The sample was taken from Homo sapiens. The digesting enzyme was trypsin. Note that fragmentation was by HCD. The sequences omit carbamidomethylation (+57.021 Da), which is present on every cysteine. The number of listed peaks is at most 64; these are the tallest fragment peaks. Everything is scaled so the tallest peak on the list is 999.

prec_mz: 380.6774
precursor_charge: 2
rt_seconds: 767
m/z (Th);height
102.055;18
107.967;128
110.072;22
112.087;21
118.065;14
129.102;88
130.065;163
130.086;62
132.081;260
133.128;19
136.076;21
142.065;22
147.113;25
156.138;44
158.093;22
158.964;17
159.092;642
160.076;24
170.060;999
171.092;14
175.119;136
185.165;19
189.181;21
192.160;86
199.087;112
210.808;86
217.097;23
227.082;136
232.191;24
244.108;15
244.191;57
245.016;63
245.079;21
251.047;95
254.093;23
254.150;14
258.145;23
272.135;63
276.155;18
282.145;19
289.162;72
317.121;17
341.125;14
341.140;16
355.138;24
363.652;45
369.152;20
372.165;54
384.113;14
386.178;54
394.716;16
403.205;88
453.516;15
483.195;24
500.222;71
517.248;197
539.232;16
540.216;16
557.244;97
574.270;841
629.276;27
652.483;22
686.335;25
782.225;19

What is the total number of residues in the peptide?
It contains 6 residues.

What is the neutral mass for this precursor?
759.340 Da, i.e. (m/z − 1.00728) × 2.

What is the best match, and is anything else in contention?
{"WGNNNR": "99%"}

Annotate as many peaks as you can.
imm(R-NH3) = 112.087, y(1)-NH3 = 158.093, imm(W) = 159.092, y(1) = 175.119, b(2) = 244.108, y(2)-NH3 = 272.135, y(2) = 289.162, b(3)-NH3 = 341.125, parent-NH3++ = 372.165, y(3)-NH3 = 386.178, y(3) = 403.205, y(4)-NH3 = 500.222, y(4) = 517.248, y(5)-NH3 = 557.244, y(5) = 574.270

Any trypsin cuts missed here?
No site was missed.

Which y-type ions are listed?
y1, y2, y3, y4 and y5.